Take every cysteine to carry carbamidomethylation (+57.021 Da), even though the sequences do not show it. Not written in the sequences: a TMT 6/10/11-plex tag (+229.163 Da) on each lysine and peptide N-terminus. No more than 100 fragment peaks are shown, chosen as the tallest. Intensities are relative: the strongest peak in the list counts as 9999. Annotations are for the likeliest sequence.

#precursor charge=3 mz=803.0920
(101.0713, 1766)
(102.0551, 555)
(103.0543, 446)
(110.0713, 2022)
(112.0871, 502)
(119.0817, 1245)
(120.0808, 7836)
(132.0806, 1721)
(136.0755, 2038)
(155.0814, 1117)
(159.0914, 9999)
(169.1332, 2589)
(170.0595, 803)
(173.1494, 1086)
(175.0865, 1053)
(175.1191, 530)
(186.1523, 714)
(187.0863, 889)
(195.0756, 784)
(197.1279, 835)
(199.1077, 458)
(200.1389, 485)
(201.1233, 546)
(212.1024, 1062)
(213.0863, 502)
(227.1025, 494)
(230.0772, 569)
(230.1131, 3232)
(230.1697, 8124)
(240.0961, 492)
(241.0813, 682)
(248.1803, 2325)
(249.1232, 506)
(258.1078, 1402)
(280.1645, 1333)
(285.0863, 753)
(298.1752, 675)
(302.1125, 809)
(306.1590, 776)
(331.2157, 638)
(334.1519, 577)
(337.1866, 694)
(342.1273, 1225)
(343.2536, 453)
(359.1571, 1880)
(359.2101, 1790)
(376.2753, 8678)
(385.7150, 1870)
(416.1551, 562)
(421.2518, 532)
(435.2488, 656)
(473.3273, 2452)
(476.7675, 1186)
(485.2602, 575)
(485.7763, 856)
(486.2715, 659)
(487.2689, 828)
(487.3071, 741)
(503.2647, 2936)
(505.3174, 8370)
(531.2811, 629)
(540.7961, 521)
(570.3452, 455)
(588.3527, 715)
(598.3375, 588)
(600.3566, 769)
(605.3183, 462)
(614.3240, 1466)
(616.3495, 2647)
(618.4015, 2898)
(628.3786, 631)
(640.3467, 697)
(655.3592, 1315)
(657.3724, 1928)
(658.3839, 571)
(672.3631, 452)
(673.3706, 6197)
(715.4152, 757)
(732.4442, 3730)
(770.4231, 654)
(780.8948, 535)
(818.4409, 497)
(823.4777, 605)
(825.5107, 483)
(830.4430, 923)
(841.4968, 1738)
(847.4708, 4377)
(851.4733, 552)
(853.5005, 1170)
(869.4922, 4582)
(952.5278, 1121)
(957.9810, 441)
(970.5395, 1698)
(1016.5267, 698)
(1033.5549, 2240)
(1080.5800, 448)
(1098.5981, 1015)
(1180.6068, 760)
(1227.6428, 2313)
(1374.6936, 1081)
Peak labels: -
Candidates, best first: none found

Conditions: The sample comes from Bos taurus. The study asks how the plasma proteome of dairy cows changes during the transition from late pregnancy to early lactation, and whether it differs between over-conditioned (high body condition score) and normal cows. Plasma from 5 cows per group at days -49, +7 and +21 relative to calving was measured by TMT 10plex quantitative proteomics, with a pooled internal standard in each plex. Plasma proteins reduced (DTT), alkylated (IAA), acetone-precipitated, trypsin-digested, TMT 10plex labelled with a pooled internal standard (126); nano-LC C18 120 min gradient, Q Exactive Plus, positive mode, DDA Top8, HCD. Recorded for this sample: strain: Holstein; material: blood plasma. The protein sample was treated with trypsin for digestion. The data come from Q Exactive Plus.